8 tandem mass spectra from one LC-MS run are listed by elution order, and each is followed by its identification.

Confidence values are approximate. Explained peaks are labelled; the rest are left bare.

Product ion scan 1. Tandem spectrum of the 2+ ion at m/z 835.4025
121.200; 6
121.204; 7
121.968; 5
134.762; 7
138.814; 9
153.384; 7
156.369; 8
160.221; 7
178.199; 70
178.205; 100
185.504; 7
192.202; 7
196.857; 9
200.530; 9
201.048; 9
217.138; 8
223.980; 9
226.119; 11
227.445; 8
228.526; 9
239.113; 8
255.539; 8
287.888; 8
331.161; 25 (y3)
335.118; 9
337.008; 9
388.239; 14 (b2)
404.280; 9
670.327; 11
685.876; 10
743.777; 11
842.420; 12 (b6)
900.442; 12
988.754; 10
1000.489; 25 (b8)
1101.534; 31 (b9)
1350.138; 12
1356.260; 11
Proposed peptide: [+229.1629]-ASPDQNASTHTPQS
Conf.: 85%
Could also be: anything else (15%)

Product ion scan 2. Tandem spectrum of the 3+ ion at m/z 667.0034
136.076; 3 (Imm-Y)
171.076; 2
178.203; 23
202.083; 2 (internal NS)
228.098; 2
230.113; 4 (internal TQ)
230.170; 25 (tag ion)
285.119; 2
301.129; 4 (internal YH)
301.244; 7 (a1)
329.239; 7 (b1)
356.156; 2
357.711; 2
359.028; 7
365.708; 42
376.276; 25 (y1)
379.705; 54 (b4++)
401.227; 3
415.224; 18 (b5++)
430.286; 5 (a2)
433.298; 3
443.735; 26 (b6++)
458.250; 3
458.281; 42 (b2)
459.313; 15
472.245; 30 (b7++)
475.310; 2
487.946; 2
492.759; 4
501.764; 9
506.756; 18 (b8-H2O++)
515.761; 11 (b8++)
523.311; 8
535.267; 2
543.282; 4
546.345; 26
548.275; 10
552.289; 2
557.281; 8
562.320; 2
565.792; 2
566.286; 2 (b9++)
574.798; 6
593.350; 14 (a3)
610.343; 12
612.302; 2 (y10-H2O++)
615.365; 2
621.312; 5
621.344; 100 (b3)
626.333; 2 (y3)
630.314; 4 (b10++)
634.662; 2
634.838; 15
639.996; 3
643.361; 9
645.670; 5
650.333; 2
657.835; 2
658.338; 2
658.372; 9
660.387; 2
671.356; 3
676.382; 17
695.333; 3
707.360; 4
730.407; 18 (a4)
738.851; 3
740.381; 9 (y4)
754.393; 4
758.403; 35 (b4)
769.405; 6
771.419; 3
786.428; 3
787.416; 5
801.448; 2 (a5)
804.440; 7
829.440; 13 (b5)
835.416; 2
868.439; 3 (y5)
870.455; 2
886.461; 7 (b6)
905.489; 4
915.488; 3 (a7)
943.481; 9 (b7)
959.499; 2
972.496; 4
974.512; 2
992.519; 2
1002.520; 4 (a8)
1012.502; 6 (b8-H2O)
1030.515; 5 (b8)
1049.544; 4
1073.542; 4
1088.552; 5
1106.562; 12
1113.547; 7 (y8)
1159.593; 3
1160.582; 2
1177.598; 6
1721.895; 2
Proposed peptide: [+229.1629]-VEYHAGGSTQNSM[+31.9898]K[+229.1629]
Conf.: 90%
Could also be: none in contention

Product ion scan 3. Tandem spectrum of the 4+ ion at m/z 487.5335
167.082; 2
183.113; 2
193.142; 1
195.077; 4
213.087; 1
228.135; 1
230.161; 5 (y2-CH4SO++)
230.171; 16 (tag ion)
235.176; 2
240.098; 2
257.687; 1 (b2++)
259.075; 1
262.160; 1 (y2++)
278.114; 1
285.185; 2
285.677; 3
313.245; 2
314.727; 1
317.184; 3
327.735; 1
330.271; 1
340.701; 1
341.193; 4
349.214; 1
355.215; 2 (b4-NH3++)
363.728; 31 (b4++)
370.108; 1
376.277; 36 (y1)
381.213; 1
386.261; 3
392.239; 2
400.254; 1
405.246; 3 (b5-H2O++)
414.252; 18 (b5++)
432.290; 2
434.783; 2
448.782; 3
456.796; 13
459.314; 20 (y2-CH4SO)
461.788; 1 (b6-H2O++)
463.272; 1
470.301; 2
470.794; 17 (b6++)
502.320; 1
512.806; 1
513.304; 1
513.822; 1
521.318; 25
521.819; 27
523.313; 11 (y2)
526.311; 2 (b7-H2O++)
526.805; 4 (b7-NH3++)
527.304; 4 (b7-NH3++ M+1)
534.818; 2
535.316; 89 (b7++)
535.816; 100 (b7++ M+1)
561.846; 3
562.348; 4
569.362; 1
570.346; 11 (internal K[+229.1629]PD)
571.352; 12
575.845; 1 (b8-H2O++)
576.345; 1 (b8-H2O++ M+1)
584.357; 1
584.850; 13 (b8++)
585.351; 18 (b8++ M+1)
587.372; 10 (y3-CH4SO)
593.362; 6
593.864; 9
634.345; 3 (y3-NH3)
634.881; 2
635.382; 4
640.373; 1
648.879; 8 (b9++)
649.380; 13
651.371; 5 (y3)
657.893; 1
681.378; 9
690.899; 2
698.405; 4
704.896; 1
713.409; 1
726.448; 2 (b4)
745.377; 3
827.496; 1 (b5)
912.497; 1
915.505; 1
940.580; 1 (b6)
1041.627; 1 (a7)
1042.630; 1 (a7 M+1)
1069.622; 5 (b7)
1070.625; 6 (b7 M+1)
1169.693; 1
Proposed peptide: RK[+229.1629]PDTIEVQQM[+15.9949]K[+229.1629]
Conf.: 99%
Could also be: none in contention

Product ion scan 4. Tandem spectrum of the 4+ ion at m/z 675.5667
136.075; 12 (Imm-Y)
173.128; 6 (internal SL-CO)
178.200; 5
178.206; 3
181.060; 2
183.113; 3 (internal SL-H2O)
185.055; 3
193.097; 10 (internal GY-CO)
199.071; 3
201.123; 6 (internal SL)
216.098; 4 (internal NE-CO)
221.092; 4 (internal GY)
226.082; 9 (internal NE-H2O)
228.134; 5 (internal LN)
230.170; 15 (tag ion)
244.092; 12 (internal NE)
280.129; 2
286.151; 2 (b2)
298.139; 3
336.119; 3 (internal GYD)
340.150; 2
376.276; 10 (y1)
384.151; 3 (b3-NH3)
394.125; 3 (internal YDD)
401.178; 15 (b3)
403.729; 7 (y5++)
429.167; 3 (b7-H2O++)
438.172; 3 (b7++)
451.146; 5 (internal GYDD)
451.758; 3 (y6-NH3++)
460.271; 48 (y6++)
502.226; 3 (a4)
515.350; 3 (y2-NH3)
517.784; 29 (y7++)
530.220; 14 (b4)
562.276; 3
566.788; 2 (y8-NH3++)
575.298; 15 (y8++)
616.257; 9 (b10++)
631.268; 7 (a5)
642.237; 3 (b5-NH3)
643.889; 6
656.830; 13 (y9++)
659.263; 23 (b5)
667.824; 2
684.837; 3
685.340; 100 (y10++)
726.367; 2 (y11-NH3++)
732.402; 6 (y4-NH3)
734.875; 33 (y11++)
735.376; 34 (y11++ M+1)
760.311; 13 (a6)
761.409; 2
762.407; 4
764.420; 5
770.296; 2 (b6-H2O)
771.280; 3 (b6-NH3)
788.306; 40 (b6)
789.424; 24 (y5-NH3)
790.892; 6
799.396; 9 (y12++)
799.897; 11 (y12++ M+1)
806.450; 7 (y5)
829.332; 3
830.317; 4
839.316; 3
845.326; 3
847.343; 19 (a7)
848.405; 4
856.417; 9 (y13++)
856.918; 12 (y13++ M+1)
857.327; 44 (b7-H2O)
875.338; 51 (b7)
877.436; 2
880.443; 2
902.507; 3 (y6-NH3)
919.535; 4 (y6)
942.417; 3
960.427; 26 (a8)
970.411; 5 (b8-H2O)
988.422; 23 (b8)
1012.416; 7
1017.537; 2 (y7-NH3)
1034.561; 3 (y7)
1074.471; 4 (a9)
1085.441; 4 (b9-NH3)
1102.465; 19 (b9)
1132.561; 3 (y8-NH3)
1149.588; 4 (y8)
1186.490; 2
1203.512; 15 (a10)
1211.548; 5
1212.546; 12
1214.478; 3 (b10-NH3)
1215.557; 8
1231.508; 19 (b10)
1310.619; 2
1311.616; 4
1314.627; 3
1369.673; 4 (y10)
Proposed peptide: REDEEESLNEVGYDDIGGC[+57.0215]RK[+229.1629]
Conf.: 99%
Could also be: none in contention

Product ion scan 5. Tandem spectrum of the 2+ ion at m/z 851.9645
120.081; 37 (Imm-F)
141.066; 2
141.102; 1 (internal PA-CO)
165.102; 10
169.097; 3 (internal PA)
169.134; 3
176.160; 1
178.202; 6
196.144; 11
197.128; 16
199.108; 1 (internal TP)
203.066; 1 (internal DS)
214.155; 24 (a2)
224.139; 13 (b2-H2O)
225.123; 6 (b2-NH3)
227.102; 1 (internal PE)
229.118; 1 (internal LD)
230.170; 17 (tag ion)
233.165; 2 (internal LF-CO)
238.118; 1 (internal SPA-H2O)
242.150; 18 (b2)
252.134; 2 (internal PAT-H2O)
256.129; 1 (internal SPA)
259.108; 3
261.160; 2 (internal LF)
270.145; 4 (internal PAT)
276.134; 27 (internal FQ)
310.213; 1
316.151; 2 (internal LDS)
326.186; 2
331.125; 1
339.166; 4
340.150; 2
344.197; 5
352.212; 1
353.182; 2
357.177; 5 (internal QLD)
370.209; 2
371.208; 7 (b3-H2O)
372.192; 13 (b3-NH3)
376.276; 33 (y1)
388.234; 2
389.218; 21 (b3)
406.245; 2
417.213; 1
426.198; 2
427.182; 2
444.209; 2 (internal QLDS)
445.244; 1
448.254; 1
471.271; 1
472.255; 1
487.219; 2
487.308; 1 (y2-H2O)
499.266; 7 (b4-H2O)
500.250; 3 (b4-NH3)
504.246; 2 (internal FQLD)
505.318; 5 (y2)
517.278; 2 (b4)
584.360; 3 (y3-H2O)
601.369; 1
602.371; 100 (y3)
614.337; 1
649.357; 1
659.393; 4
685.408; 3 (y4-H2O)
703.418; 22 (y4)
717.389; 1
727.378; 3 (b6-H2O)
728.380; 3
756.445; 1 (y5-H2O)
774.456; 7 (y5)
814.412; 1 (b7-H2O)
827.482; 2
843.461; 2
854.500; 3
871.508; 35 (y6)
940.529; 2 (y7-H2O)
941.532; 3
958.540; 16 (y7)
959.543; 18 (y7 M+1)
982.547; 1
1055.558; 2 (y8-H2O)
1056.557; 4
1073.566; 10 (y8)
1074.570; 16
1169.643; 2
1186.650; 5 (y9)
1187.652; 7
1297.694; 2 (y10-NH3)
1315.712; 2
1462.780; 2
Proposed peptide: QLFQLDSPATPEK[+229.1629]
Conf.: 99%
Could also be: none in contention

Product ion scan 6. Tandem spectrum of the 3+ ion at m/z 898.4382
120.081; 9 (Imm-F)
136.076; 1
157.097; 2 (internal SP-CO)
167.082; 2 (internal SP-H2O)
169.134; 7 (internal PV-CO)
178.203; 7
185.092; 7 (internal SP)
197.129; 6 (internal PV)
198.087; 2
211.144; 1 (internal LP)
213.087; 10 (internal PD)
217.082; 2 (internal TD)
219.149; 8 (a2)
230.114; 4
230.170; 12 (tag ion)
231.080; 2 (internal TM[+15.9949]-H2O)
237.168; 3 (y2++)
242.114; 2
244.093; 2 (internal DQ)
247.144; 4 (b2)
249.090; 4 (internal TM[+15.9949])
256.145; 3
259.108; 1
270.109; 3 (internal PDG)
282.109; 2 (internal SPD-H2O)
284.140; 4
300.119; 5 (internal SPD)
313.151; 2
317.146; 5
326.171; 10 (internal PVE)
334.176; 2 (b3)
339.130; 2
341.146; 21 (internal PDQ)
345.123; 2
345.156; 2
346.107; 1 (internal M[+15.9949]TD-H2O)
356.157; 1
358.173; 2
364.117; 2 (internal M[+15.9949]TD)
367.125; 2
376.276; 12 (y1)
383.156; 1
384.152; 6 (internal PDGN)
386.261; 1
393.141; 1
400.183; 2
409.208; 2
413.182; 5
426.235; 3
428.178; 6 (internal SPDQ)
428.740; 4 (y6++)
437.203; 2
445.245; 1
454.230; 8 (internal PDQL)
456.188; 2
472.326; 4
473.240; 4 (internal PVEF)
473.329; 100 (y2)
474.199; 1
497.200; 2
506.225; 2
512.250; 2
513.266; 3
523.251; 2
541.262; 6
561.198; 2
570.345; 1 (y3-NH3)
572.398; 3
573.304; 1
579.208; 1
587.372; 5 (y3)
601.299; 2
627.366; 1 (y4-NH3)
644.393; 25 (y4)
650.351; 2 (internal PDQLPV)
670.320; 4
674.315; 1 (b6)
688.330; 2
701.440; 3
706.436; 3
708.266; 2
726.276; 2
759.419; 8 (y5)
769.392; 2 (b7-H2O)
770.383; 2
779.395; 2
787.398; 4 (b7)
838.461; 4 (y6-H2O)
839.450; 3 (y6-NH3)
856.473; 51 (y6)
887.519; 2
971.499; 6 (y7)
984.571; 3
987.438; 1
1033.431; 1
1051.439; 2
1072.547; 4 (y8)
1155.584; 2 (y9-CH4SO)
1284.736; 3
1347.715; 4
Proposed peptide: FVSPDQLPVEFGGTM[+15.9949]TDPDGNPK[+229.1629]
Conf.: 95%
Could also be: none in contention

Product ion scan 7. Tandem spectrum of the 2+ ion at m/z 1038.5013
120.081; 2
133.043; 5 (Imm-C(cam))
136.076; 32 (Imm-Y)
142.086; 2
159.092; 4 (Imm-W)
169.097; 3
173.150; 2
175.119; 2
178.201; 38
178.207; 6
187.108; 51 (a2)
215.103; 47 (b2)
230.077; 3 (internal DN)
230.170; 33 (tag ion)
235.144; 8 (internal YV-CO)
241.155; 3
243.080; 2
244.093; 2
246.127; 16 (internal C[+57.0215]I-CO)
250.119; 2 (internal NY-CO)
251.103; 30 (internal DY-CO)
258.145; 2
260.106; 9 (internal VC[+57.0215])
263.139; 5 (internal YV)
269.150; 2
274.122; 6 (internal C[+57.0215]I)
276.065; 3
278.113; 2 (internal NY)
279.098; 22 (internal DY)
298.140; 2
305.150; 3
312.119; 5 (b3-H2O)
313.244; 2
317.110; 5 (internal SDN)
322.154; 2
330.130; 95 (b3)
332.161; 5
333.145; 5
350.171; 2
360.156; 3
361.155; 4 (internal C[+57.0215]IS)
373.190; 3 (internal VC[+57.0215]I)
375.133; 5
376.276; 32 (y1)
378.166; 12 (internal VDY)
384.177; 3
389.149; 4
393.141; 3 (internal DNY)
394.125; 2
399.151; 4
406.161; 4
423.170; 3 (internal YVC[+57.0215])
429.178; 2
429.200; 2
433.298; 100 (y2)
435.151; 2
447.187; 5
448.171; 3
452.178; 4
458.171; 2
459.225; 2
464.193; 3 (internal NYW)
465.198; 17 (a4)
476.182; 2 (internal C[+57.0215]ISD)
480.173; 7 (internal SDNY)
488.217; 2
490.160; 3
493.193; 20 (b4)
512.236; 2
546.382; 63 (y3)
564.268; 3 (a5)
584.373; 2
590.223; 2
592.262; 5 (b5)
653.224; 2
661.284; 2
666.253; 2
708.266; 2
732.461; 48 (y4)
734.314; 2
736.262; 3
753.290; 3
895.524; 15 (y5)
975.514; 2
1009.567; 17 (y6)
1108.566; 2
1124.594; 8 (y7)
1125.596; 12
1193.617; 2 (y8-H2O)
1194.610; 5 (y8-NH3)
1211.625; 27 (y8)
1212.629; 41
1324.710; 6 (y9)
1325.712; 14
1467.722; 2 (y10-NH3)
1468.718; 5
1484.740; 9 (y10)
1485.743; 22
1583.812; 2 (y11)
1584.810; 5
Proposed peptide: DVDYVC[+57.0215]ISDNYWLGK[+229.1629]
Conf.: 99%
Could also be: none in contention

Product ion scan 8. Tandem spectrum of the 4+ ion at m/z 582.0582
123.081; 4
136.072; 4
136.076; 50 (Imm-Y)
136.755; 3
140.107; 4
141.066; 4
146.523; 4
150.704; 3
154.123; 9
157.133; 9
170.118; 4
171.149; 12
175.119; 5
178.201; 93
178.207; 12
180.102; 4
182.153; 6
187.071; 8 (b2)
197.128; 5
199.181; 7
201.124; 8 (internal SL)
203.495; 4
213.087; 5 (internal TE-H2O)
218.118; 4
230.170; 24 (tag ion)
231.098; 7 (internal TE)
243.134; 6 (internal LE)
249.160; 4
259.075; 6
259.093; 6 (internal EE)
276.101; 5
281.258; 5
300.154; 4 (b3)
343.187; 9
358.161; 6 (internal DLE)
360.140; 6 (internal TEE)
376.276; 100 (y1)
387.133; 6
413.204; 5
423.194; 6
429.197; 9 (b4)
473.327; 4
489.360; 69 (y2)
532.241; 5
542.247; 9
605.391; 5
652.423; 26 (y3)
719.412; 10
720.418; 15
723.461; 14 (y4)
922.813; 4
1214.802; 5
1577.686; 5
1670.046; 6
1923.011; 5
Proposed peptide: ADLEMQIESLTEELAYLK[+229.1629]
Conf.: 90%
Could also be: none in contention

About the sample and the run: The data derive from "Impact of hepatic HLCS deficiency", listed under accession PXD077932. Source species: Mus musculus. Sample conditions: run type: fraction series; material: liver; genotype: Hlcs floxed; time: 24 h fasted; tmt mix: eGFP-injected control and iCre-injected Hlcs liver knockout; fraction: 15. The digesting enzyme was trypsin. Run on Orbitrap Fusion Lumos, fragmented with HCD.